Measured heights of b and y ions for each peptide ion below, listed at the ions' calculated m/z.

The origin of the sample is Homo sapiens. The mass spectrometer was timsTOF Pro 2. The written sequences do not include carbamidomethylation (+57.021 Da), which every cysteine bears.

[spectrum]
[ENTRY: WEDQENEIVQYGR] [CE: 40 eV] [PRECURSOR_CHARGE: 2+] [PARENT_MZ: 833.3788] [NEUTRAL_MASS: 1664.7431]
232.140 | 1.00 y(2)
316.129 | 0.58 b(2)
395.204 | 0.36 y(3)
431.156 | 0.79 b(3)
523.262 | 0.35 y(4)
559.215 | 0.26 b(4)
622.331 | 0.87 y(5)
688.257 | 0.25 b(5)
735.415 | 0.48 y(6)
802.300 | 0.23 b(6)
864.457 | 0.35 y(7)
931.343 | 0.22 b(7)
978.500 | 0.23 y(8)
1044.427 | 0.28 b(8)
1107.543 | 0.08 y(9)
1235.601 | 0.09 y(10)
1350.628 | 0.25 y(11)
1479.671 | 0.28 y(12)

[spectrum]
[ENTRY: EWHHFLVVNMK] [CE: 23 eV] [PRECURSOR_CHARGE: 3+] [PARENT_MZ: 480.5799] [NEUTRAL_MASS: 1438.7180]
246.136 | 0.14 y(4)++
278.153 | 0.13 y(2)
295.627 | 0.08 b(4)++
295.670 | 0.15 y(5)++
352.212 | 0.11 y(6)++
369.161 | 0.06 b(5)++
392.196 | 0.14 y(3)
425.703 | 0.17 b(6)++
425.746 | 0.08 y(7)++
453.188 | 0.08 b(3)
475.238 | 0.28 b(7)++
491.265 | 0.51 y(4)
494.276 | 0.19 y(8)++
524.772 | 0.08 b(8)++
562.805 | 0.56 y(9)++
581.793 | 0.09 b(9)++
590.247 | 0.22 b(4)
590.333 | 1.00 y(5)
647.313 | 0.05 b(10)++
655.845 | 0.20 y(10)++
703.417 | 0.29 y(6)
737.315 | 0.18 b(5)
850.399 | 0.14 b(6)
850.486 | 0.11 y(7)
949.468 | 0.05 b(7)
987.544 | 0.09 y(8)
1048.536 | 0.04 b(8)
1162.579 | 0.06 b(9)

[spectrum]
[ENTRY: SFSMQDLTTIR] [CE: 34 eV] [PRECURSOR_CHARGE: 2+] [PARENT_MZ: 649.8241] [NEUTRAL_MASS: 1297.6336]
322.140 | 0.84 b(3)
389.251 | 0.32 y(3)
490.298 | 0.42 y(4)
603.382 | 0.73 y(5)
718.409 | 1.00 y(6)
846.468 | 0.78 y(7)
977.508 | 0.48 y(8)
1064.541 | 0.52 y(9)

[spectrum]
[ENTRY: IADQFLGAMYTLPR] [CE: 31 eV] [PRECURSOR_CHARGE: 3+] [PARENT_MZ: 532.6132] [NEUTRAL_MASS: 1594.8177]
385.256 | 0.47 y(3)
486.303 | 1.00 y(4)
649.367 | 0.62 y(5)
745.388 | 0.57 b(7)
780.407 | 0.88 y(6)
816.425 | 0.78 b(8)
908.466 | 0.58 y(8)
1021.550 | 0.88 y(9)

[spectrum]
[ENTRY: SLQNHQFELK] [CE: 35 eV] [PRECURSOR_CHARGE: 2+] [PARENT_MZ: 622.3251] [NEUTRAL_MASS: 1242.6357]
260.197 | 0.57 y(2)
329.182 | 0.91 b(3)
536.308 | 0.53 y(4)
580.284 | 0.28 b(5)
664.366 | 1.00 y(5)
708.342 | 0.30 b(6)
801.425 | 0.65 y(6)
855.411 | 0.57 b(7)
915.468 | 0.66 y(7)
984.453 | 0.28 b(8)
1043.527 | 0.70 y(8)
1097.537 | 0.48 b(9)

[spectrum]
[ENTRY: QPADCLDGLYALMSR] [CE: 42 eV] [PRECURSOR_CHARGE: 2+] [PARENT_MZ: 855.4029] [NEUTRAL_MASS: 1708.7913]
393.191 | 0.61 y(3)
412.183 | 0.57 b(4)
506.276 | 0.44 y(4)
572.213 | 1.00 b(5)
577.313 | 0.75 y(5)
740.376 | 0.52 y(6)
853.460 | 0.59 y(7)
910.482 | 0.65 y(8)
1025.508 | 0.55 y(9)
1138.593 | 0.43 y(10)
1204.530 | 0.65 b(11)
1298.623 | 0.49 y(11)
1484.687 | 0.29 y(13)

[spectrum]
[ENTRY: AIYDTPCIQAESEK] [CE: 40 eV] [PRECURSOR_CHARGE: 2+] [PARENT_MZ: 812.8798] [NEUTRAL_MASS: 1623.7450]
348.192 | 0.29 b(3)
363.187 | 0.15 y(3)
463.219 | 0.27 b(4)
492.230 | 0.13 y(4)
563.267 | 0.31 y(5)
564.266 | 0.29 b(5)
661.319 | 0.12 b(6)
691.326 | 0.30 y(6)
804.410 | 0.31 y(7)
821.350 | 0.01 b(7)
934.434 | 0.05 b(8)
964.440 | 0.13 y(8)
1061.493 | 1.00 y(9)
1062.492 | 0.60 b(9)
1133.530 | 0.03 b(10)
1162.541 | 0.03 y(10)
1262.572 | 0.04 b(11)
1277.568 | 0.14 y(11)
1440.631 | 0.08 y(12)

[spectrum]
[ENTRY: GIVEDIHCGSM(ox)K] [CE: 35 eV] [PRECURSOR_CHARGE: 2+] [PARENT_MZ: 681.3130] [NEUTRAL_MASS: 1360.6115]
270.181 | 1.00 b(3)
598.232 | 0.41 y(5)
735.291 | 0.70 y(6)
848.375 | 0.84 y(7)
963.402 | 0.44 y(8)
1092.445 | 0.51 y(9)

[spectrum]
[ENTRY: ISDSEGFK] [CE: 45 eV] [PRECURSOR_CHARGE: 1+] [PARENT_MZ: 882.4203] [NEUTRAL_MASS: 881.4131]
351.203 | 1.00 y(3)
480.245 | 0.39 y(4)
532.225 | 0.25 b(5)
567.277 | 0.70 y(5)
682.304 | 0.46 y(6)
736.315 | 0.18 b(7)
769.336 | 0.54 y(7)

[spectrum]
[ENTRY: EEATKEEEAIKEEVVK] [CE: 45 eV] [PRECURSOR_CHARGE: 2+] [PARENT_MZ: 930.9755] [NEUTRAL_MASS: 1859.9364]
246.181 | 0.60 y(2)
431.177 | 0.55 b(4)
559.272 | 1.00 b(5)
603.335 | 0.71 y(5)
731.430 | 0.90 y(6)
817.357 | 0.49 b(7)
844.514 | 0.31 y(7)
946.400 | 0.83 b(8)
1017.437 | 0.24 b(9)
1044.594 | 0.44 y(9)
1130.521 | 0.41 b(10)